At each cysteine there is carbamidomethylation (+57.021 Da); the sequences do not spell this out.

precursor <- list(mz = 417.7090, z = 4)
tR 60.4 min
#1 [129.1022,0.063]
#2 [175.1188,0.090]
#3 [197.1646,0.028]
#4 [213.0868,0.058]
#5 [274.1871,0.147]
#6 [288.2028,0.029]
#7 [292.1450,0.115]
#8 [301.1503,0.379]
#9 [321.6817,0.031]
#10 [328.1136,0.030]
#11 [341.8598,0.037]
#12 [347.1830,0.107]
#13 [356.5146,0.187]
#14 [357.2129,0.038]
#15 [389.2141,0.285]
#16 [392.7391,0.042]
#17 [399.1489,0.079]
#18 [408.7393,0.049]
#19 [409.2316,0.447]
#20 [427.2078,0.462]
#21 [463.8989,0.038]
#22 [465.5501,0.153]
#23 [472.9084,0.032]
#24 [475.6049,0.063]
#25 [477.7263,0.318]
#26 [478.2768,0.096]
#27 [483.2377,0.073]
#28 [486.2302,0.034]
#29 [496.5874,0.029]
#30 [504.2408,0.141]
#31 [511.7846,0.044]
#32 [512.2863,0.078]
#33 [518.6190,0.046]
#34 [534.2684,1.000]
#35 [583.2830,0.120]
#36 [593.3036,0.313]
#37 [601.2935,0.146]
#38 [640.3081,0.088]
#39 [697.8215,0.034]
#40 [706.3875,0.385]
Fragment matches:
* 175.1188 = y1+
* 213.0868 = int PD
* 274.1871 = y2+
* 292.1450 = y5-H2O++
* 301.1503 = y5++
* 328.1136 = int PDD
* 356.5146 = b9+++
* 389.2141 = y3+
* 427.2078 = b11+++
* 465.5501 = b12+++
* 477.7263 = b8++
* 486.2302 = y4-H2O+
* 504.2408 = y4+
* 534.2684 = b9++
* 583.2830 = y5-H2O+
* 601.2935 = y5+
* 640.3081 = b11++
* 697.8215 = b12++
Candidate peptides:
1. DM[Oxidation]GEHRVILPDDVR, probability 90%
Mods: oxidation on M2 | Calculated monoisotopic mass: 1666.8097 Da | Share of listed intensity explained: 64% | Cleavages seen: 6 of 13 | From protein: Rab-like protein 6 (Rabl6, Q5U3K5) | Protein positions: 179-192 | Species: Mus musculus | Neutral mass: 1666.807 Da

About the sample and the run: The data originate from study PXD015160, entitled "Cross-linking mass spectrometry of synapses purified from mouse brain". Sampled organism(s): Mus musculus. Recorded for this sample: material: hippocampal synaptosomes; treatment: DSSO cross-linking. Enzymatic digestion was performed using trypsin. MS/MS on LTQ Orbitrap, fragmentation by CID.